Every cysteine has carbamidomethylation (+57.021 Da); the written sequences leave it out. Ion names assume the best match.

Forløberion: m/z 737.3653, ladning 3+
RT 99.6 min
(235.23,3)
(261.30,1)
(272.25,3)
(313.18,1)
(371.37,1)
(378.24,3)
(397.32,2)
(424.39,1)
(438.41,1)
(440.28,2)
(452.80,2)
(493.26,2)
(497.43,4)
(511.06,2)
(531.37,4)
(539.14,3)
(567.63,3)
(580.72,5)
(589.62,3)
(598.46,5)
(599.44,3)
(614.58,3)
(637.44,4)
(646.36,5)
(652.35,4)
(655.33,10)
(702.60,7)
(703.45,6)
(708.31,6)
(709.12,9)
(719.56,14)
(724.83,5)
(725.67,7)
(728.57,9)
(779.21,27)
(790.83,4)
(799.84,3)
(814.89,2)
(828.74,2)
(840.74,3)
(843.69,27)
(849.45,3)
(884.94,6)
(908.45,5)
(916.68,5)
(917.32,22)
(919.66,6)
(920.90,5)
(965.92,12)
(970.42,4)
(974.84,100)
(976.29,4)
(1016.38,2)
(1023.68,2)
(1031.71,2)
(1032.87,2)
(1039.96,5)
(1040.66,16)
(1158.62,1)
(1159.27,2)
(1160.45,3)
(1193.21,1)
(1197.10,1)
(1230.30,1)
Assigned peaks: y16 2+ (974.84), y14 2+ (843.69), y13 2+ (779.21), y15 2+ (917.32), y12-H2O 2+ (719.56), y16-H2O 2+ or y16-NH3 2+ (965.92), y11 2+ (655.33), y12 2+ (728.57), y10 2+ (598.46), y17 2+ (1039.96), a2 (235.23)
Leading candidate: MMDFETFLPMLQHISKNK, 99%
Elemental formula: C99H156N24O27S3
Monoisotopic mass: 2209.0734 Da
Mass error: +0.3 ppm
Order not fixed by the main ion series: P9-K18

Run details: Digestion of the proteins employed trypsin. Fragment masses are of low resolution, good to about 0.5 m/z.